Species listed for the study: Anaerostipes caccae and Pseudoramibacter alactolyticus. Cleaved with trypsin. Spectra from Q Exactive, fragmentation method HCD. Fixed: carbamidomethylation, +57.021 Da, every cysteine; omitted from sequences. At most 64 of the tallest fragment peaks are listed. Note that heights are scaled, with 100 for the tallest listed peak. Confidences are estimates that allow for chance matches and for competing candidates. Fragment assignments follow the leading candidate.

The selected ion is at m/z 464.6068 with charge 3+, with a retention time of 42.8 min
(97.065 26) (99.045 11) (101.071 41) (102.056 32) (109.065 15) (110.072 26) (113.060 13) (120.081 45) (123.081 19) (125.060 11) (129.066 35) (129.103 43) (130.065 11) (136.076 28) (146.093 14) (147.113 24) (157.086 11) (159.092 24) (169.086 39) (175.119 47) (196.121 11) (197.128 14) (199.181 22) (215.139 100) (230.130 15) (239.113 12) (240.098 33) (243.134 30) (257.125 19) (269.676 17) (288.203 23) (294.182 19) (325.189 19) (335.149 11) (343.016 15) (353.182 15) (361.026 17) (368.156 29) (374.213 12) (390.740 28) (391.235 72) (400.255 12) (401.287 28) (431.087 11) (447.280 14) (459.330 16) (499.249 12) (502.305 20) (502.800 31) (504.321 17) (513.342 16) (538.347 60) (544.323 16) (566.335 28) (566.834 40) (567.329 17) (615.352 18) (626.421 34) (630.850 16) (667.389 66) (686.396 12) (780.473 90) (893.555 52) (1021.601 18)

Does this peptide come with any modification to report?
No, none.

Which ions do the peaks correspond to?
{"101.071": "immonium Q", "102.056": "immonium E", "110.072": "immonium H", "175.119": "y_1+", "215.139": "a_2+", "243.134": "b_2+", "257.125": "internal-QQ", "269.676": "y_4++", "288.203": "y_2+", "325.189": "y_5-H2O++", "353.182": "b_3-H2O+", "390.740": "y_6++", "401.287": "y_3+", "447.280": "y_7++", "499.249": "b_4+", "502.305": "y_8-H2O++", "502.800": "y_8-NH3++", "538.347": "y_4+", "566.335": "y_9-H2O++", "630.850": "y_10-H2O++", "667.389": "y_5+", "780.473": "y_6+", "893.555": "y_7+"}

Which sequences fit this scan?
  LEQQIIEHLLR 0.99

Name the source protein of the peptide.
ATP-dependent 6-phosphofructokinase (pfkA, B0MAK6, Anaerostipes caccae), residues 207 to 217.

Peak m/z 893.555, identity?
The signal at m/z 893.555 corresponds to y_7+, namely the last 7 residues (IIEHLLR), charge 1+.

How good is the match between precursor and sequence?
With a calculated m/z of 464.6050, the error comes to +3.8 ppm.

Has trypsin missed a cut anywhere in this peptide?
It has none.